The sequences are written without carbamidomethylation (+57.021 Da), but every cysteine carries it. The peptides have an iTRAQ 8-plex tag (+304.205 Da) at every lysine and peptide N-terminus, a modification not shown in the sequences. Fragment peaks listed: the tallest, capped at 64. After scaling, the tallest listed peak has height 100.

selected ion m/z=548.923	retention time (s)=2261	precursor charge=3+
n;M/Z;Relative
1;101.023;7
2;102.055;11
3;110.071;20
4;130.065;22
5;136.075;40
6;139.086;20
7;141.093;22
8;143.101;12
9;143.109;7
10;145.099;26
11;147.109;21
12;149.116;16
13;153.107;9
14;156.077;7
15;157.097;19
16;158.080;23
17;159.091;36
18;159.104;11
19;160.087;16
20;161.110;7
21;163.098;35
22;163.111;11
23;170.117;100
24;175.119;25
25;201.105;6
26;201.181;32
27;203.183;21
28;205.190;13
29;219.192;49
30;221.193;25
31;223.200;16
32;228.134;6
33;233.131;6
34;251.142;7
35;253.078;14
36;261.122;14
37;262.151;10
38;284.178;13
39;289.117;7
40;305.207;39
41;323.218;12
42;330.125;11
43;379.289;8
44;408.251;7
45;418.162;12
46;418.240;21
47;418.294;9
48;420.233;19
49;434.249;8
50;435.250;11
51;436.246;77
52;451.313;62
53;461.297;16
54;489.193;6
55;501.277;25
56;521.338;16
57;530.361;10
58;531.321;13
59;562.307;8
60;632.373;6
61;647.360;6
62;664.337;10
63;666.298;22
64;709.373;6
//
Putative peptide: DMDWEYPTQR (very weak)
Measured neutral mass: 1643.747 Da
Assigned peaks: 175.119 = y1 +R, 501.277 = y4 +PTQ, 251.142 = y4^2+, 664.337 = y5 +Y, 420.233 = b1 +D, 666.298 = b3 +MD, 102.055 = imm. E, 136.075 = imm. Y, 159.091 = imm. W

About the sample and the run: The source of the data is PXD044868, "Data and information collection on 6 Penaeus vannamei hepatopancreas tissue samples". The sample material stems from Penaeus vannamei. The sample: material: hepatopancreas; treatment: white spot syndrome virus infection; time: 12 h post infection. The sample was digested using trypsin. Analysis was carried out on Q Exactive HF.